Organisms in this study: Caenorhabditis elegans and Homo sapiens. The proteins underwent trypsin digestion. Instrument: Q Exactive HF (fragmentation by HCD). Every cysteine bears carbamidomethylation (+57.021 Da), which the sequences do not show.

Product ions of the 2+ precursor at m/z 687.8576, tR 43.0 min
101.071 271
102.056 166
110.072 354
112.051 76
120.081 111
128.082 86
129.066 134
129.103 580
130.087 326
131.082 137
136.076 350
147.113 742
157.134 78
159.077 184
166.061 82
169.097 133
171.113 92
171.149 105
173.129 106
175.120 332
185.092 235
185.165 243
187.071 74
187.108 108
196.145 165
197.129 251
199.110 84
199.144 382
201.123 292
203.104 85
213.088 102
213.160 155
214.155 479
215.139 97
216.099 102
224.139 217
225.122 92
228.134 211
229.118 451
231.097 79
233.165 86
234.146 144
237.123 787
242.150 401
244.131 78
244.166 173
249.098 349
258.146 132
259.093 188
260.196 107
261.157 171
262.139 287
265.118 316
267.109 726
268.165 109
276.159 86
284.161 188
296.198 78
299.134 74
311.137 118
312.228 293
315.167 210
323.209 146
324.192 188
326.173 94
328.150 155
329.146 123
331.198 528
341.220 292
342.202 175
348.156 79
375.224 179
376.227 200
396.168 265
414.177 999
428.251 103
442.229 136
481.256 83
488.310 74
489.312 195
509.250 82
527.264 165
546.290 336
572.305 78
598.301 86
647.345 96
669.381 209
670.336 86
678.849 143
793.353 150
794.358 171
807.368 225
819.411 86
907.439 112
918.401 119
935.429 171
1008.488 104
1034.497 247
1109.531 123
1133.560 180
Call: QLVVQCTSQPSK
P(correct): 99%
Elemental formula: C57H99N17O20S; Theoretical neutral mass: 1373.6973 Da; Precursor mass error: +2.4 ppm; Intensity explained: 32%; Cleavages seen: 9 of 11; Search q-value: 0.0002; Protein: Kynurenine 3-monooxygenase (kmo-1, Q21795); Position in protein: 139-150; Organism: Caenorhabditis elegans; Observed mass: 1373.701 Da
Explained peaks: 147.113 y1, 129.103 y1-H2O, 331.198 y3, 214.155 a2, 242.150 b2, 546.290 y5, 130.087 y1-NH3, 312.228 LVV internal, 341.220 b3, 101.071 a1, 1034.497 y9, 807.368 y7, 224.139 b2-H2O, 315.167 y6-H2O^2+, 324.192 b3-NH3, 1133.560 y10, 935.429 y8, 323.209 b3-H2O, 234.146 y2, 678.849 parent-H2O^2+, 442.229 y4-NH3, 918.401 y8-NH3, 647.345 y6, 225.122 b2-NH3